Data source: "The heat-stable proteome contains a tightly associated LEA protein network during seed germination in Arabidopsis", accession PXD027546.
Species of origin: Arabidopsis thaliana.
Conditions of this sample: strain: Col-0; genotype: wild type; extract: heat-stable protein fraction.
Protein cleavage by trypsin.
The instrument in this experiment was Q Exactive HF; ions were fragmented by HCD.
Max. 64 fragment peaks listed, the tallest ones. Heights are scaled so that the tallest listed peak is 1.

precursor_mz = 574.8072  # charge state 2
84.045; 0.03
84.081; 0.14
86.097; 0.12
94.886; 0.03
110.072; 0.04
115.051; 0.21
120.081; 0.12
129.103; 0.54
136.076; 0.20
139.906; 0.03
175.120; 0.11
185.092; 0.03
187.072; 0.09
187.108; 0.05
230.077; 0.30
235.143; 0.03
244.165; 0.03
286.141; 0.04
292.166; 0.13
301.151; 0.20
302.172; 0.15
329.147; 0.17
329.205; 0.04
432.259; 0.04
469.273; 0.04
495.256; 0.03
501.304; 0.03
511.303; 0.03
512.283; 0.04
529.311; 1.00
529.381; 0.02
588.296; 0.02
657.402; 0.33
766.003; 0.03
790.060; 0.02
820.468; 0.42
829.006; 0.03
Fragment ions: 175.120: y1 +R; 432.259: y4 +SLG; 529.311: y5 +P; 657.402: y6 +K; 329.205: y6(2+); 820.468: y7 +Y; 115.051: b1 +(+43.01)-A; 230.077: b2 +D; 329.147: b3 +V; 511.303: y5-H2O; 512.283: y5-NH3; 301.151: a3; 185.092: int. PS; 292.166: int. YK; 84.081: K-NH3 immonium; 86.097: L/I immonium; 136.076: Y immonium
Best candidate: (+43.01)-ADVYKPSLGR [0.90]
Formula: C50H81N15O16
Precursor mass error: +1.1 ppm
Intensity explained: 72%
Bonds covered: 7 of 9
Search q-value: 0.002
Neutral mass: 1147.600 Da